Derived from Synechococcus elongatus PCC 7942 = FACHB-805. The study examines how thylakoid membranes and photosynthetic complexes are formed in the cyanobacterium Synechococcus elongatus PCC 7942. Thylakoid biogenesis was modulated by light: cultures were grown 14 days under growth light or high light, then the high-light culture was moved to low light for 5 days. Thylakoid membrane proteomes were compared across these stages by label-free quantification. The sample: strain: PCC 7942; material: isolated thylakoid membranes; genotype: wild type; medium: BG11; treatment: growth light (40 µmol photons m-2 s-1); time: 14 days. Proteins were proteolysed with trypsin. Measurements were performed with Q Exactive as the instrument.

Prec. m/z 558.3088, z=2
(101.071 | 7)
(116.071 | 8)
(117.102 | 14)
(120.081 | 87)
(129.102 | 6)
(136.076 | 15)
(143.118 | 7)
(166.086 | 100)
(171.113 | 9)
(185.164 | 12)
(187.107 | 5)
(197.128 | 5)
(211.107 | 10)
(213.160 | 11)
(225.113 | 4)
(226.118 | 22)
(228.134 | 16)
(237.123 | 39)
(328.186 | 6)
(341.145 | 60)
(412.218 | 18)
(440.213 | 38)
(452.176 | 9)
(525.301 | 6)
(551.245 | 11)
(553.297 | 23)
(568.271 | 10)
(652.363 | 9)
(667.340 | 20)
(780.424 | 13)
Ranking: {"VQPQDVLVAF": "near certain, 99%"}
PTMs: none
Molecular formula: C52H82N12O15
Calculated monoisotopic mass: 1114.6023 Da
Precursor mass error: +0.7 ppm
Explained intensity: 85%
Cleavages seen: 6 of 9
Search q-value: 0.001
Fragment ions:
166.09	y1
237.12	y2
228.13	b2
568.27	b5
667.34	b6
780.42	b7
211.11	b2-NH3
551.25	b5-NH3
143.12	internal VA-CO
171.11	internal VA
185.16	internal VL-CO
213.16	internal VL
226.12	internal QP
328.19	internal DVL
341.15	internal PQD
440.21	internal PQDV
553.30	internal PQDVL
652.36	internal PQDVLV
101.07	imm(Q)
120.08	imm(F)